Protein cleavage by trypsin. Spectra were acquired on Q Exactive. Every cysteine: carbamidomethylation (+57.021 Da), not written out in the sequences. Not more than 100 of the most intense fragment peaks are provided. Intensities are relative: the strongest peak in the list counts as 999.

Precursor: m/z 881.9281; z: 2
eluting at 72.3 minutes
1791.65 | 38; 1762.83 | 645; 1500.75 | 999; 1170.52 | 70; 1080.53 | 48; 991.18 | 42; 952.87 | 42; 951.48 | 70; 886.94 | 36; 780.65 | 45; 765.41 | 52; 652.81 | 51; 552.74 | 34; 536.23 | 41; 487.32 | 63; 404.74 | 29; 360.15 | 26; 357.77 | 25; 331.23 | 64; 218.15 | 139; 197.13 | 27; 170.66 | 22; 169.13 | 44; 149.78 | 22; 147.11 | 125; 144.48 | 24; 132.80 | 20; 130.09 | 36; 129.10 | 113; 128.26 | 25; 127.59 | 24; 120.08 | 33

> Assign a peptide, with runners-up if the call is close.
{"FDPVSHEWYDGVLAK": "high, 99%"}

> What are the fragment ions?
1500.75 → y13
1762.83 → parent
218.15 → y2
147.11 → y1
129.10 → y1-H2O
951.48 → y8
331.23 → y3
487.32 → y5
765.41 → y7
652.81 → y11 2+
1080.53 → y9
169.13 → int. PV-CO
130.09 → y1-NH3
120.08 → immonium F
197.13 → int. PV
360.15 → b3

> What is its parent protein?
Dynein, axonemal, heavy chain 3, isoform D (Dnah3, Q9VZ77), residues 1991 to 2005.

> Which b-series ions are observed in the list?
b3.